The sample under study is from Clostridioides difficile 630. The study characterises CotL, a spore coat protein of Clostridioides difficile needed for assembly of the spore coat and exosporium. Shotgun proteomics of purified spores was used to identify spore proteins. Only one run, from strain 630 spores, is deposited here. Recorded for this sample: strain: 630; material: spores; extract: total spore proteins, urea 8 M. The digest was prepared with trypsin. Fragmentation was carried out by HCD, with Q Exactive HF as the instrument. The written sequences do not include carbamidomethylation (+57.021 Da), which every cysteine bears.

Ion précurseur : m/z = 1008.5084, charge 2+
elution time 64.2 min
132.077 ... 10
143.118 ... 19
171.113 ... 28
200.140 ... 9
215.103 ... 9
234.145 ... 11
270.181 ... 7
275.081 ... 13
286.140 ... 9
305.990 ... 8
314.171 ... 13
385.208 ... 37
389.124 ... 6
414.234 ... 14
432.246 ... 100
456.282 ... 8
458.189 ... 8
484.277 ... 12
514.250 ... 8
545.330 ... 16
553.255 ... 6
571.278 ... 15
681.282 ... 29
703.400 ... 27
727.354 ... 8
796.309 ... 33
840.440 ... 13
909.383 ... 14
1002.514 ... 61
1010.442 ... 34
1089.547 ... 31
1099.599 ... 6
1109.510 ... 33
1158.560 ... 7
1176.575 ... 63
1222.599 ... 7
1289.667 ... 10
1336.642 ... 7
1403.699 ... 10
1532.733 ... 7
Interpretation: AVVDVENLSSPSDGTLPTSK, very high, 99%
Modifications: none; Molecular formula: C85H142N22O34; Monoisotopic mass: 2015.0059 Da; Error: -1.8 ppm; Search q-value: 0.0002; From protein: Protein translocase subunit SecA 1 (secA1, Q18CN0); Position in protein: 844-863; Taxon: Clostridioides difficile; Precursor neutral mass: 2015.002 Da
Peak labels: 432.246 y4; 1176.575 y12; 1002.514 y10; 385.208 b4; 1089.547 y11; 171.113 b2; 703.400 y7; 143.118 a2; 545.330 y5; 414.234 y4-H2O; 314.171 VVD internal; 840.440 b8; 484.277 b5; 234.145 y2; 1289.667 y13; 1403.699 y14; 215.103 VD internal; 286.140 PTS internal; 458.189 DVEN internal; 456.282 a5; 1532.733 y15; 270.181 b3; 1158.560 y12-H2O